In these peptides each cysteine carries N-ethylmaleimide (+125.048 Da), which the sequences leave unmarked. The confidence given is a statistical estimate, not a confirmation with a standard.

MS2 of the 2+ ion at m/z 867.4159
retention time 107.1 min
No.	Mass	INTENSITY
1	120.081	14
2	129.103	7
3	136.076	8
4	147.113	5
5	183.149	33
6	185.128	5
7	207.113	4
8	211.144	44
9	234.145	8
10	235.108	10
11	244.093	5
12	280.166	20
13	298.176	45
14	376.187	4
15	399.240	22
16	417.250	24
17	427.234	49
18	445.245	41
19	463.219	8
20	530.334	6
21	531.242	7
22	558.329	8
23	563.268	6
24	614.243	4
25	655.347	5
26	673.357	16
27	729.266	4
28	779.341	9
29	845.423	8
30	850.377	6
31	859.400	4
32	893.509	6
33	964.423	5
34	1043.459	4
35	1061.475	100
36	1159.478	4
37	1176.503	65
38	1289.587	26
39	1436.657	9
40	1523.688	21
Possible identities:
1. (+26)-LASFIDPNASEDDVSK (probable, 85%)
2. anything else (unlikely, 15%)
PTMs: an acetaldehyde adduct on the N-terminus
Theoretical neutral mass: 1732.8156 Da
Precursor error: +1.0 ppm
Intensity explained: 91%
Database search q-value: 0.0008
Protein's organism: Drosophila melanogaster
Measured neutral mass: 1732.817 Da
Residues whose order the peaks leave open: L1-A2, S10-E11, D12-V14
Peak assignments:
147.113	y1
234.145	y2
563.268	y5
779.341	y7
850.377	y8
964.423	y9
1061.475	y10
531.242	y10++
1176.503	y11
1289.587	y12
1436.657	y13
1523.688	y14
211.144	b2
298.176	b3
445.245	b4
558.329	b5
673.357	b6
129.103	y1-H2O
1043.459	y10-H2O
1159.478	y11-NH3
280.166	b3-H2O
427.234	b4-H2O
655.347	b6-H2O
183.149	a2
417.250	a4
530.334	a5
207.113	int SF-CO
235.108	int SF
376.187	int FID
463.219	int SFID
614.243	int PNASED
120.081	Imm-F

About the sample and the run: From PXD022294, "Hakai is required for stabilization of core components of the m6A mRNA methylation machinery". The sample was taken from Drosophila melanogaster. The digesting enzyme was trypsin. Setup: Q Exactive Plus, HCD.